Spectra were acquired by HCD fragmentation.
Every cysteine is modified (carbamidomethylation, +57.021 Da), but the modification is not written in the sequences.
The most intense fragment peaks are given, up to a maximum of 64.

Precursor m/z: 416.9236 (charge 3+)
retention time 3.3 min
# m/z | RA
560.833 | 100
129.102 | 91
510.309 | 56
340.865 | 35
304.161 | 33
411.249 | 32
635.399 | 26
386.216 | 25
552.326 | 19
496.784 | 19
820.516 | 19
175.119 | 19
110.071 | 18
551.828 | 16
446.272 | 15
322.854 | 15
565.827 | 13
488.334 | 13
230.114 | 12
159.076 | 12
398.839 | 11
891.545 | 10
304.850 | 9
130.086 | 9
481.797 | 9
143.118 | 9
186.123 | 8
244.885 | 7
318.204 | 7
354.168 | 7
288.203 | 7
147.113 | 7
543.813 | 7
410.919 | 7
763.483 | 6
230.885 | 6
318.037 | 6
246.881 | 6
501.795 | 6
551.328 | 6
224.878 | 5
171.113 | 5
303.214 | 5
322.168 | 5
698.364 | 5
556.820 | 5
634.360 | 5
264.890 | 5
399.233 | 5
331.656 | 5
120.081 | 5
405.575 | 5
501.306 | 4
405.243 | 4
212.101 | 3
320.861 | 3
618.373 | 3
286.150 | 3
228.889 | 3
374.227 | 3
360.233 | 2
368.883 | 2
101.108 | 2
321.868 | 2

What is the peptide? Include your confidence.
KTGAAGKFKRGK, 99%

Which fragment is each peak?
a1 101.11, Imm-F 120.08, y1-H2O 129.10, y1-NH3 130.09, y1 147.11, internal TG 159.08, y2-H2O 186.12, internal TGA-H2O 212.10, internal TGA 230.11, y5(2+) 318.20, y3 360.23, y11(3+) 374.23, prec-H2O(3+) 410.92, prec-NH3(3+) 411.25, y9(2+) 481.80, y4 488.33, y10-NH3(2+) 501.80, y10(2+) 510.31, b11(2+) 551.83, y11-NH3(2+) 552.33, y11(2+) 560.83, y5-NH3 618.37, y5 635.40, y6 763.48, y7 820.52, y8 891.55